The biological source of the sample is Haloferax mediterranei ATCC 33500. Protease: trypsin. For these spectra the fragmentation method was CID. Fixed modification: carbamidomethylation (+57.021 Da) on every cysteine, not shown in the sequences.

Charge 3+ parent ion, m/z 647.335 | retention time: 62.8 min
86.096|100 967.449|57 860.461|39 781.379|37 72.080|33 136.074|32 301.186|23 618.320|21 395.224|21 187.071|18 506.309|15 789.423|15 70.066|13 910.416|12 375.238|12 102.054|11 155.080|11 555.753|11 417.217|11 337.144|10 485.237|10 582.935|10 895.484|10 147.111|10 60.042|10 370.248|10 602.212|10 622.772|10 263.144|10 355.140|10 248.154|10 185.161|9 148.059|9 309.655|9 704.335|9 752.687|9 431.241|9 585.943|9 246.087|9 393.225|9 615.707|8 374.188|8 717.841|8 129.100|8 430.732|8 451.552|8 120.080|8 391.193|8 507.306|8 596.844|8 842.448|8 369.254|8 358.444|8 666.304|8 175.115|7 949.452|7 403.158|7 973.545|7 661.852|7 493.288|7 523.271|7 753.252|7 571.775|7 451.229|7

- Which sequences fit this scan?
  GHVVLPGEAIGEYGADTVR
Est. probability: 99%

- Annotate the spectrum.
  70.066: Imm-P
72.080: Imm-V
86.096: Imm-L/I
102.054: Imm-E
136.074: Imm-Y
155.080: int. PG
187.071: int. GE
375.238: y3
391.193: y7²⁺
393.225: b4
395.224: b8²⁺
430.732: b9²⁺
506.309: b5
618.320: y6
661.852: b13²⁺
717.841: y14²⁺
781.379: y7
789.423: b8
842.448: b9-H2O
860.461: b9
910.416: y8
949.452: y9-H2O
967.449: y9
973.545: b10

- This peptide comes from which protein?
  Leucine--tRNA ligase (leuS, I3R1P3), residues 636 to 654.

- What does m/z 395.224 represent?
  It is b8²⁺ at m/z 395.224: the first 8 residues (GHVVLPGE), charge 2+.

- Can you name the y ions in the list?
  y3, y6, y7, y8, y9 and y14.